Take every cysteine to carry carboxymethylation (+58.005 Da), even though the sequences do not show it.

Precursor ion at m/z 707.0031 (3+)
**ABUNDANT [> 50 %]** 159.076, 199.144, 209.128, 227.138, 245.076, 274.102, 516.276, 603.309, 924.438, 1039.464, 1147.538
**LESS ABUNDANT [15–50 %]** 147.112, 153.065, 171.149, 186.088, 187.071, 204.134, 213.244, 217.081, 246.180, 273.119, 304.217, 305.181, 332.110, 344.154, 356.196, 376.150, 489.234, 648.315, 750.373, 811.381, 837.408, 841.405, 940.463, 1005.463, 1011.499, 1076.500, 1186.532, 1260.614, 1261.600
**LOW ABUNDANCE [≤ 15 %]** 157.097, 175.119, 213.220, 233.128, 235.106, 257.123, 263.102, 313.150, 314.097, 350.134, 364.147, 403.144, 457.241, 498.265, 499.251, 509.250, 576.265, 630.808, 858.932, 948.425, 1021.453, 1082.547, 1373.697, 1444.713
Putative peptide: SADESGQALLAAGHYASDEVK, probability 99%
Mods: none; Calculated monoisotopic mass: 2117.9865 Da; Backbone bonds with an ion: 13 of 20; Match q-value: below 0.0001; Source protein: Spectrin alpha chain, non-erythrocytic 1 (SPTAN1, F7AZ46); Organism: Callithrix jacchus; Observed mass: 2117.987 Da; Order not shown by the fragments: S1-A2, S5-A8, A16-E19
Identified fragments: y1+ = 147.112 | y2+ = 246.180 | y6+ = 648.315 | y7+ = 811.381 | y8+ = 948.425 | y9+ = 1005.463 | y10+ = 1076.500 | y11+ = 1147.538 | y12+ = 1260.614 | y12++ = 630.808 | y13+ = 1373.697 | y17++ = 858.932 | b2+ = 159.076 | b3+ = 274.102 | b4+ = 403.144 | int(GQA) = 257.123 | int(SGQ) = 273.119 | int(DES-H2O) = 314.097 | int(DES) = 332.110 | int(SGQA) = 344.154

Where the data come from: Species listed for the study: Callithrix jacchus and Mus musculus. Digested with trypsin. The peptide ions were fragmented by HCD; the mass spectrometer was Q Exactive HF-X.